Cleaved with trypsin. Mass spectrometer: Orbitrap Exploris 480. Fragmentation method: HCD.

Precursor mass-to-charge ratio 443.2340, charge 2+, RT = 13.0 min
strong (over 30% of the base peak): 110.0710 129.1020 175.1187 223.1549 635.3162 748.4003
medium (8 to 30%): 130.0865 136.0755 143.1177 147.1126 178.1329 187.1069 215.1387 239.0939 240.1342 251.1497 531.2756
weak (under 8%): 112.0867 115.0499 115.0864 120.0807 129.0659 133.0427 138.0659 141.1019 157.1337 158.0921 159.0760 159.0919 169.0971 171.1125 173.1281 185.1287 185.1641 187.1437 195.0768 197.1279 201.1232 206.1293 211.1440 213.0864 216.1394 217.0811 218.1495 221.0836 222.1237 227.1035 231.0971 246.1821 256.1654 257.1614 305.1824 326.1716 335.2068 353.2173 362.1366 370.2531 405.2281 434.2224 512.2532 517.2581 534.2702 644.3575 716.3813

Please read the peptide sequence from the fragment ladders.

The 2+ precursor ion, m/z 443.2340, has neutral mass 884.453 Da.

Reading the y ions from the C-terminus, with water plus a proton (19.018) as the start:
y1 175.1187: +156.1009 = R
y3 405.2281: +230.1094 = possibly E + T, or M + V (order not shown)
y4 534.2702: +129.0421 = E
y5 635.3162: +101.0460 = T
y6 748.4003: +113.0841 = L/I
Delta mass, final y ion to intact peptide (MH+): 137.06 = H

From these steps alone: HLTE(230.1094 Da)R. Read L as L or I.

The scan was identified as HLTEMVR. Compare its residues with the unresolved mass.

MV accounts for the 230.1094 gap (calc. 230.109).
Peptide mass: 884.454 Da (calculated).

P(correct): 99%
Ions assigned:
mz,ion
175.1187,y1 +R
405.2281,y3 +MV
534.2702,y4 +E
635.3162,y5 +T
748.4003,y6 +L
251.1497,b2 +HL
158.0921,y1-NH3
257.1614,y2-NH3
223.1549,a2
187.1437,int(LT-CO)
197.1279,int(LT-H2O)
213.0864,int(TE-H2O)
215.1387,int(LT)
231.0971,int(TE)
362.1366,int(TEM)
110.0710,imm. H
112.0867,imm. R-NH3
216.1394,int(LT) isotope